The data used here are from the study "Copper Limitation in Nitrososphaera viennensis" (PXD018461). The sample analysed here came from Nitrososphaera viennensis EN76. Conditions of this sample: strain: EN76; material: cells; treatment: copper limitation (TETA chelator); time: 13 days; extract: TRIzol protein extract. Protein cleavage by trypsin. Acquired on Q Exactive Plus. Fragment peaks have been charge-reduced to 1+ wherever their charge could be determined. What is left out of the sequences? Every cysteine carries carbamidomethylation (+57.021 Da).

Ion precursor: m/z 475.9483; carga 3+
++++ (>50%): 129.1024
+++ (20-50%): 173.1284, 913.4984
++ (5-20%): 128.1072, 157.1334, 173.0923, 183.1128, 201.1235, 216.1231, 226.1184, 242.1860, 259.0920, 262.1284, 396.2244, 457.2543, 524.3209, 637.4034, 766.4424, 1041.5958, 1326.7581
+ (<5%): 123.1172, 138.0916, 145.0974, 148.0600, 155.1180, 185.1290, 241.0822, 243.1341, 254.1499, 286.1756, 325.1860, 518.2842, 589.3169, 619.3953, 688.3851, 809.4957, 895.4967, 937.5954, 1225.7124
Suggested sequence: VTALKPQVAKIEE [99%]
Chemical formula: C64H112N16O20 | Monoisotopic mass: 1424.8239 Da | Error: -0.6 ppm | Intensity explained: 44% | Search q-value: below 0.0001 | Protein match: 50S ribosomal protein L10e (rpl10e, A0A060HGS7) | Taxon: Nitrososphaera viennensis | Observed mass: 1424.823 Da
Matched peaks:
913.4984,y8
173.1284,a2
201.1235,b2
259.0920,y2-H2O
637.4034,internal-PQVAKI
524.3209,internal-PQVAK
183.1128,b2-H2O
1326.7581,y12
457.2543,y8(2+)
1041.5958,y9
396.2244,internal-PQVA
518.2842,y4
1225.7124,y11
589.3169,y5
286.1756,internal-TAL
688.3851,y6
254.1499,b3-H2O
325.1860,internal-PQV
148.0600,y1
895.4967,y8-H2O